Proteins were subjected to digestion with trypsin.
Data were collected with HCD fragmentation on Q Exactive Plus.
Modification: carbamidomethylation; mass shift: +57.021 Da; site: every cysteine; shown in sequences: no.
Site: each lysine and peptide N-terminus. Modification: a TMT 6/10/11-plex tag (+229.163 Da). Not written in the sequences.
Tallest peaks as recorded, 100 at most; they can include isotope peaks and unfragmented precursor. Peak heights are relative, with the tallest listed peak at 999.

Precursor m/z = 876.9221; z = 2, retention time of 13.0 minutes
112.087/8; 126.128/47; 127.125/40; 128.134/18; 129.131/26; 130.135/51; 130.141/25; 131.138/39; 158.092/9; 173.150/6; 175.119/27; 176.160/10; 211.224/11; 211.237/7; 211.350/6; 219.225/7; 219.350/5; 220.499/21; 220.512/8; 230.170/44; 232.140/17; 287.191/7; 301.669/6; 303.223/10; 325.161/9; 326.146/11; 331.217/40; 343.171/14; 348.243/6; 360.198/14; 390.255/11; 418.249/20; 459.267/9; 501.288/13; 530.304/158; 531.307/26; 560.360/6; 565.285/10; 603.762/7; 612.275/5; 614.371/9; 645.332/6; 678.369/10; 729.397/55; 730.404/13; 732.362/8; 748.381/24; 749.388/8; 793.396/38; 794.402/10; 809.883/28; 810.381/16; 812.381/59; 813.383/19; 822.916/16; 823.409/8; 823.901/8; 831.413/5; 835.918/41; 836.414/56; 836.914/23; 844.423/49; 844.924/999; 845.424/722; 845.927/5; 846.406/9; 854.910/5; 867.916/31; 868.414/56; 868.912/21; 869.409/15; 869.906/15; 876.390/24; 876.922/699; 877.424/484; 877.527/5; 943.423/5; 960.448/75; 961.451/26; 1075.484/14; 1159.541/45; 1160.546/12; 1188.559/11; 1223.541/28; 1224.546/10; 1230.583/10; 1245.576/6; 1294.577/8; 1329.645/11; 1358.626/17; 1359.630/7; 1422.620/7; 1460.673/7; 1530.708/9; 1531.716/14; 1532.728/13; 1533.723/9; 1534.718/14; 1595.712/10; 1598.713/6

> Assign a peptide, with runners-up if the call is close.
TSM(+15.99)LDNNSDAVQGR
Reliability: 99%

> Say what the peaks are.
112.087: imm(R-NH3) | 126.128: reporter ion | 127.125: reporter ion | 128.134: reporter ion | 129.131: reporter ion | 130.135: reporter ion | 130.141: reporter ion | 131.138: reporter ion | 158.092: y1-NH3 | 175.119: y1 | 230.170: whole tag | 232.140: y2 | 303.223: a1 | 331.217: b1 | 343.171: y3-NH3 | 360.198: y3 | 390.255: a2 | 418.249: b2 | 459.267: y4 | 501.288: b3-CH4SO | 530.304: y5 | 531.307: y5 isotope | 565.285: b3 | 614.371: b4-CH4SO | 645.332: y6 | 678.369: b4 | 729.397: b5-CH4SO | 730.404: b5-CH4SO isotope | 732.362: y7 | 793.396: b5 | 794.402: b5 isotope | 844.924: precursor-CH4SO²⁺ | 845.424: precursor-CH4SO²⁺ isotope | 845.927: precursor-CH4SO²⁺ 2nd isotope | 846.406: y8 | 867.916: precursor-H2O²⁺ | 868.414: precursor-NH3²⁺ | 868.912: precursor-NH3²⁺ isotope | 869.409: precursor-NH3²⁺ 2nd isotope | 869.906: precursor-NH3²⁺ 3rd isotope | 876.922: precursor²⁺ | 877.424: precursor²⁺ isotope | 943.423: y9-NH3 | 960.448: y9 | 961.451: y9 isotope | 1075.484: y10 | 1159.541: b9-CH4SO | 1160.546: b9-CH4SO isotope | 1188.559: y11 | 1223.541: b9 | 1224.546: b9 isotope | 1230.583: b10-CH4SO | 1294.577: b10 | 1329.645: b11-CH4SO | 1358.626: y13-CH4SO | 1359.630: y13-CH4SO isotope | 1422.620: y13